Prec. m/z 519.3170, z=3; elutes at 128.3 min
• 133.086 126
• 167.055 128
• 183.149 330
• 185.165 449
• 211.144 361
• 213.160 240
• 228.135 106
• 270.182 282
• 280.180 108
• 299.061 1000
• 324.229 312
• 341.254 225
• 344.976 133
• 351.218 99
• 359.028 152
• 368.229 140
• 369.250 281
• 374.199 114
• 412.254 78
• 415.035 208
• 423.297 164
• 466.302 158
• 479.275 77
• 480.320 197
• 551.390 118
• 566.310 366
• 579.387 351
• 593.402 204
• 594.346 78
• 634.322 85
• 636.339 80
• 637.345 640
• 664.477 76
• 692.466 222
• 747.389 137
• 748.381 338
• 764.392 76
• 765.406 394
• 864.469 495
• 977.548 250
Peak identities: 280.180 y2 +EK[Label:2H(4)]; 351.218 y3 +A; 479.275 y4 +Q; 566.310 y5 +S; 637.345 y6 +A; 765.406 y7 +Q; 864.469 y8 +V; 977.548 y9 +I; 594.346 y11++ +PI; 213.160 b2 +VL; 270.182 b3 +G; 369.250 b4 +V; 466.302 b5 +P; 579.387 b6 +I; 692.466 b7 +I; 747.389 y7-H2O; 748.381 y7-NH3; 374.199 y7-H2O++; 185.165 a2; 341.254 a4; 551.390 a6; 664.477 a7; 183.149 int PI-CO; 211.144 int PI; 228.135 int VQ; 324.229 int PII; 412.254 int IVQA; 423.297 int VPII
Suggested sequence: VLGVPIIVQASQAEK[Label:2H(4)] (0.99)
Mass error: +0.6 ppm
Share of listed intensity explained: 73%
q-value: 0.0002
Protein: RNA-binding protein 39 (RBM39, Q14498)
Taxon: Homo sapiens
Measured neutral mass: 1554.929 Da
Residues whose order the peaks leave open: V1-L2, E14-K15

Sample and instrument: The biological source of the sample is Homo sapiens. The sample: strain: HEK293T; material: cells; extract: FLAG pull-down of PP7-tagged RNA. Digestion enzyme: trypsin. For these measurements the instrument was Orbitrap Fusion and fragmentation was done by HCD.